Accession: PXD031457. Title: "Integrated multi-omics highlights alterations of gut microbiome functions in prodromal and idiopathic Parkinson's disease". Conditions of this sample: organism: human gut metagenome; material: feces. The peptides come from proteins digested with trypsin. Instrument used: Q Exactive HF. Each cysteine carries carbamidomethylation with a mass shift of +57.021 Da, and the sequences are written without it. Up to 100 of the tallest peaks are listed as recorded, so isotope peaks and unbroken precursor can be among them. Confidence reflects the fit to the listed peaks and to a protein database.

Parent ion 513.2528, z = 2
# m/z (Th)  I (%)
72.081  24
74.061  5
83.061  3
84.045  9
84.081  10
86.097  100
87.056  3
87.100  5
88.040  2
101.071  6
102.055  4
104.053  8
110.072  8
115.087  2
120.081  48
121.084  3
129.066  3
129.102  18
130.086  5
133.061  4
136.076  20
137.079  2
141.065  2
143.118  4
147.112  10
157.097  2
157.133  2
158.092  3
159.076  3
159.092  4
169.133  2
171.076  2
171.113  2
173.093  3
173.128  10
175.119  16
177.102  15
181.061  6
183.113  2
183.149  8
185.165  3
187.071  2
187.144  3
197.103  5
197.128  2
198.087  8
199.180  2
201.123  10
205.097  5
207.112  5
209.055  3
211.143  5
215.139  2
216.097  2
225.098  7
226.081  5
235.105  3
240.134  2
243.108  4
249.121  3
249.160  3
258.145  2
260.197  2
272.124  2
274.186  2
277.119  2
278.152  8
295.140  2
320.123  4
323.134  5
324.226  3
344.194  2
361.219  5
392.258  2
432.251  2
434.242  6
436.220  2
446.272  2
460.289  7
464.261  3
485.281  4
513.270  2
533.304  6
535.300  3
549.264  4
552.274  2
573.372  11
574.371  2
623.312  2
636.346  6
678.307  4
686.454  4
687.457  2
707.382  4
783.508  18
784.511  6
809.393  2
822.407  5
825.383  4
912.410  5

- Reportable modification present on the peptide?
  No, none.

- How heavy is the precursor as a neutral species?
  (m/z − 1.00728) × 2 = 1024.491 Da.

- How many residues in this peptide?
  It contains 9 residues.

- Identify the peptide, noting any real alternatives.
  ISFEDGVMK
Assignment confidence: 0.99

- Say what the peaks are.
  imm(V) at 72.081, imm(E-18) at 84.045, imm(K-17) at 84.081, imm(L/I) at 86.097, imm(L/I)+i at 87.100, imm(D) at 88.040, imm(E) at 102.055, imm(M) at 104.053, imm(F) at 120.081, imm(F)+i at 121.084, y1-18 at 129.102, y1-17 at 130.086, y1 at 147.112, internal GV at 157.097, a2 at 173.128, b2-18 at 183.113, b2 at 201.123, internal SF-28 at 207.112, internal SF at 235.105, internal FE-28 at 249.121, internal DGV at 272.124, internal FE at 277.119, y2 at 278.152, y4 at 434.242, y5 at 549.264, y6 at 678.307, y7 at 825.383, y8 at 912.410

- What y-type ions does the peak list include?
  y1, y2, y4, y5, y6, y7 and y8.

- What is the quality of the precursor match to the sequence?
  The expected m/z is 513.2522, making the error +1.1 ppm.

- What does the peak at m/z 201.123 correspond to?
  The ion at m/z 201.123 is b2, corresponding to the first 2 residues (IS), charge 1+.